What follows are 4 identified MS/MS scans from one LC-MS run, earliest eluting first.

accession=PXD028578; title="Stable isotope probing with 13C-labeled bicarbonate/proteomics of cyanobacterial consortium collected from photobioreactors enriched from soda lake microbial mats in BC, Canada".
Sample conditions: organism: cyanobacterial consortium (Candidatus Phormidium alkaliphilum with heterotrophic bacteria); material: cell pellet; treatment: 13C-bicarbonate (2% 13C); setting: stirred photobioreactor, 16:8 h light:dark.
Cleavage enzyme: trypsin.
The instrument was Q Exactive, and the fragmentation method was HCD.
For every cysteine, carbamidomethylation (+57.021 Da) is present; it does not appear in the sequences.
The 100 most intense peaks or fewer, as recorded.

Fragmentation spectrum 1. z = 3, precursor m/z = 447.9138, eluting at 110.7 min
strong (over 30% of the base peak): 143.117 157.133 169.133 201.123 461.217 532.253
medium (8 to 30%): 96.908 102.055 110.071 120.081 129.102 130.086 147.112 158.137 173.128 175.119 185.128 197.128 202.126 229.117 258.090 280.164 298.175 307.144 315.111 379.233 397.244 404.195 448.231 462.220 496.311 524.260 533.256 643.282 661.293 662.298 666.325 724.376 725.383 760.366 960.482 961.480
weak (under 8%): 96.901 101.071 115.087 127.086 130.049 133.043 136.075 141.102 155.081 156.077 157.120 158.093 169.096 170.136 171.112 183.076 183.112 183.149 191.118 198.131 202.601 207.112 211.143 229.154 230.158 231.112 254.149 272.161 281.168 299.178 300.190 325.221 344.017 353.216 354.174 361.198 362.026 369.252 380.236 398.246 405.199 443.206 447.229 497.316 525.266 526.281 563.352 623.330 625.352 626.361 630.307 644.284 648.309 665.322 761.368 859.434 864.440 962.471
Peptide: AIPVTVVEAGPCK as its M+1 isotope
Confidence: confident
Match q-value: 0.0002 | Order not shown by the fragments: A1-I2, P3-V4
Assigned peaks:
mz,ion
147.11,y1
307.14,y2
404.20,y3
202.60,y3^2
461.22,y4
231.11,y4^2
532.25,y5
661.29,y6
760.37,y7
859.43,y8
960.48,y9
185.13,b2
129.10,y1-18
130.09,y1-17
443.21,y4-18
643.28,y6-18
563.35,b6-18
157.13,a2
280.16,int PVT-18
298.18,int PVT
300.19,int VTV
315.11,int GPC
397.24,int PVTV
496.31,int PVTVV
625.35,int PVTVVE
102.06,E immonium
133.04,C(cam) immonium
158.14,a2 13C
281.17,int PVT-18 13C
299.18,int PVT 13C
398.25,int PVTV 13C
405.20,y3 13C
462.22,y4 13C
497.32,int PVTVV 13C
533.26,y5 13C
626.36,int PVTVVE 13C
644.28,y6-18 13C
662.30,y6 13C
761.37,y7 13C
961.48,y9 13C

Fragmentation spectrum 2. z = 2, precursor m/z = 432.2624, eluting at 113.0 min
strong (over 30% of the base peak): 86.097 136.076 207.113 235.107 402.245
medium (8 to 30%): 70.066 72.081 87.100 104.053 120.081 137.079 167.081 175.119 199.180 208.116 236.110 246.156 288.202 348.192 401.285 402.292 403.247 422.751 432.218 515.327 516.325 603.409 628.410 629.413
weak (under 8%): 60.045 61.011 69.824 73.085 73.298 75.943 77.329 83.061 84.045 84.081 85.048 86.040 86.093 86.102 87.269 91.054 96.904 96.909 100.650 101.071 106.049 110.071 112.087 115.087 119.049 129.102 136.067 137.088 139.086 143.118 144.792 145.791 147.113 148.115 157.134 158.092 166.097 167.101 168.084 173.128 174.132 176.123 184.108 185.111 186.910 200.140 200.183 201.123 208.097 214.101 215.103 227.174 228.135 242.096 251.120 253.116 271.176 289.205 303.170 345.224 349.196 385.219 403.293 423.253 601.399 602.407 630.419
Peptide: YALIGGLR as its M+1 isotope
Confidence: confident
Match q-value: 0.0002 | Order not shown by the fragments: Y1-A2
Assigned peaks:
mz,ion
175.12,y1
288.20,y2
345.22,y3
402.25,y4
515.33,y5
628.41,y6
235.11,b2
348.19,b3
158.09,y1-17
271.18,y2-17
385.22,y4-17
207.11,a2
422.75,prec-18^2
199.18,int LI-28
227.17,int LI
228.14,int IGG
86.10,L/I immonium
112.09,R-17 immonium
136.08,Y immonium
87.10,L/I immonium 13C
137.08,Y immonium 13C
176.12,y1 13C
200.18,int LI-28 13C
208.12,a2 13C
236.11,b2 13C
349.20,b3 13C
403.25,y4 13C
423.25,prec-18^2 13C
629.41,y6 13C
630.42,y6 13C2

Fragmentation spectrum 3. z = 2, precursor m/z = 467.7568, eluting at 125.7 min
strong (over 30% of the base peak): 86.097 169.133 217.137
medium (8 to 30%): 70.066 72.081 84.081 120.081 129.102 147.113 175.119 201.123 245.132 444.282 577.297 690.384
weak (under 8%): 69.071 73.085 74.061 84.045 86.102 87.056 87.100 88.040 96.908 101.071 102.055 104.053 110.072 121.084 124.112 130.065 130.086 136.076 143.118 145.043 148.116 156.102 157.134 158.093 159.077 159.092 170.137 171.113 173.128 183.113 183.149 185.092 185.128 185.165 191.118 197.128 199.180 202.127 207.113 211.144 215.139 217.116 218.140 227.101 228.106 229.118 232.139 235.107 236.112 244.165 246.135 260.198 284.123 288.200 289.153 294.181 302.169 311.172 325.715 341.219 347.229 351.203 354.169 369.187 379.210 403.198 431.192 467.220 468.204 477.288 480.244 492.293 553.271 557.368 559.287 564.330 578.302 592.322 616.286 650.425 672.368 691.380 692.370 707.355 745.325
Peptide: LMLPEGFK
Confidence: confident
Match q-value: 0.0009 | Order not shown by the fragments: L1-M2
Assigned peaks:
mz,ion
147.11,y1
294.18,y2
351.20,y3
480.24,y4
577.30,y5
289.15,y5^2
690.38,y6
245.13,b2
129.10,y1-18
130.09,y1-17
559.29,y5-18
672.37,y6-18
217.14,a2
183.15,int LP-28
211.14,int LP
227.10,int PE
284.12,int PEG
431.19,int PEGF
70.07,P immonium
84.05,E-18 immonium
84.08,K-17 immonium
86.10,L/I immonium
102.06,E immonium
104.05,M immonium
120.08,F immonium
87.10,L/I immonium 13C
121.08,F immonium 13C
148.12,y1 13C
218.14,a2 13C
246.14,b2 13C
578.30,y5 13C

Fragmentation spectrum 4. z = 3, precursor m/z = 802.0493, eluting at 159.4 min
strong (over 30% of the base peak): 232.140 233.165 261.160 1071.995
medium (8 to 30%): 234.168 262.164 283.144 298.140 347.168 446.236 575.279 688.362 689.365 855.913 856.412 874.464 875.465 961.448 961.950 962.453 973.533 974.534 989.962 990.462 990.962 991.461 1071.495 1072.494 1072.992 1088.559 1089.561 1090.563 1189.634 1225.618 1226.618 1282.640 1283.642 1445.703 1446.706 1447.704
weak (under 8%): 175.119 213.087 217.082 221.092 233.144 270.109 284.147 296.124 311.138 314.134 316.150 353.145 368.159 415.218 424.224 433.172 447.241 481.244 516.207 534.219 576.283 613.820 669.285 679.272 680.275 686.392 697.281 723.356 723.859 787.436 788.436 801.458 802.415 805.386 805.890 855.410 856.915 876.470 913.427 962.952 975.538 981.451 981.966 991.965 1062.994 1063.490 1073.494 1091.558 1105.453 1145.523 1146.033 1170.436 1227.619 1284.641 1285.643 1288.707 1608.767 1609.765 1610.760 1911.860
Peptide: LFYGPDTYYGHDVSVLEVDGR as its M+2 isotope
Confidence: confident
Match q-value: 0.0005 | Order not shown by the fragments: L1-F2, P5-D6
Assigned peaks:
mz,ion
175.12,y1
232.14,y2
347.17,y3
446.24,y4
575.28,y5
688.36,y6
787.44,y7
874.46,y8
973.53,y9
1088.56,y10
1225.62,y11
1282.64,y12
1445.70,y13
723.36,y13^2
1608.77,y14
855.41,y15^2
961.45,y17^2
989.96,y18^2
1071.50,y19^2
261.16,b2
424.22,b3
481.24,b4
981.45,y18-17^2
233.17,a2
213.09,int PD
217.08,int DT
221.09,int YG
270.11,int GPD
283.14,int FY-28
296.12,int PDT-18
311.14,int FY
314.13,int PDT
368.16,int FYG
433.17,int YGPD
697.28,int PDTYYG
233.14,y2 13C
234.17,a2 13C
262.16,b2 13C
284.15,int FY-28 13C
447.24,y4 13C
576.28,y5 13C
689.37,y6 13C
723.86,y13^2 13C
788.44,y7 13C
855.91,y15^2 13C
856.41,y15^2 13C2
856.92,y15^2 13C3
875.47,y8 13C
876.47,y8 13C2
961.95,y17^2 13C
962.45,y17^2 13C2
962.95,y17^2 13C3
974.53,y9 13C
975.54,y9 13C2
990.46,y18^2 13C
990.96,y18^2 13C2
991.46,y18^2 13C3
1072.00,y19^2 13C
1072.49,y19^2 13C2
1072.99,y19^2 13C3
1089.56,y10 13C
1090.56,y10 13C2
1091.56,y10 13C3
1226.62,y11 13C
1227.62,y11 13C2
1283.64,y12 13C
1284.64,y12 13C2
1285.64,y12 13C3
1446.71,y13 13C
1447.70,y13 13C2
1609.77,y14 13C
1610.76,y14 13C2